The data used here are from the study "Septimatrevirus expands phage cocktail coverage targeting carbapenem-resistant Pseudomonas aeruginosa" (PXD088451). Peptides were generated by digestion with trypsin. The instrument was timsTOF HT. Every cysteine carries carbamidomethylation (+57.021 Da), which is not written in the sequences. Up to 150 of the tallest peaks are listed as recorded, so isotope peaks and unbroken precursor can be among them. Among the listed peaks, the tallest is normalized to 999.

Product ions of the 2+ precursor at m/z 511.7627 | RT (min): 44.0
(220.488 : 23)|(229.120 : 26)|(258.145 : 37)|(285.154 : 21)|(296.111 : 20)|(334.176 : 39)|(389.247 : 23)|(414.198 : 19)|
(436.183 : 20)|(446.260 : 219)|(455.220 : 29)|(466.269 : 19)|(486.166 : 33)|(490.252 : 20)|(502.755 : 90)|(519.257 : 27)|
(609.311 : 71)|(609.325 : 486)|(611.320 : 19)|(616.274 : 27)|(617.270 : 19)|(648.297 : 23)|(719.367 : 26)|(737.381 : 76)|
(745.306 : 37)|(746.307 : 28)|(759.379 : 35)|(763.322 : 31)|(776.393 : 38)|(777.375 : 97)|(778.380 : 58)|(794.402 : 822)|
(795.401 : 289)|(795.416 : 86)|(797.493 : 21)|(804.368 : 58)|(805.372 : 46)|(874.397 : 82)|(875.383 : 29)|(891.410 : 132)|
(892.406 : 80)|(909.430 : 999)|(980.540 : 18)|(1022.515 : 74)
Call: LDGQYGLEK 0.99
Modifications: none
Chemical formula: C45H71N11O16
Calculated monoisotopic mass: 1021.5080 Da
Precursor mass error: +2.8 ppm
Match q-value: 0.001
Observed mass: 1021.511 Da
Peptide ends: one end was not made by the enzyme
Residues the ladder does not order: G6-K9
Assigned peaks: 909.430: y8 | 794.402: y7 | 609.325: y5 | 795.401: y7 iso1 | 446.260: y4 | 891.410: y8-H2O | 777.375: y7-NH3 | 502.755: precursor-H2O++ | 892.406: y8-H2O iso1 | 737.381: y6 | 1022.515: precursor | 778.380: y7-NH3 iso1 | 334.176: int YGL | 776.393: y7-H2O | 258.145: a3 | 455.220: y8++ | 616.274: b6-H2O | 229.120: b2 | 719.367: y6-H2O | 414.198: b4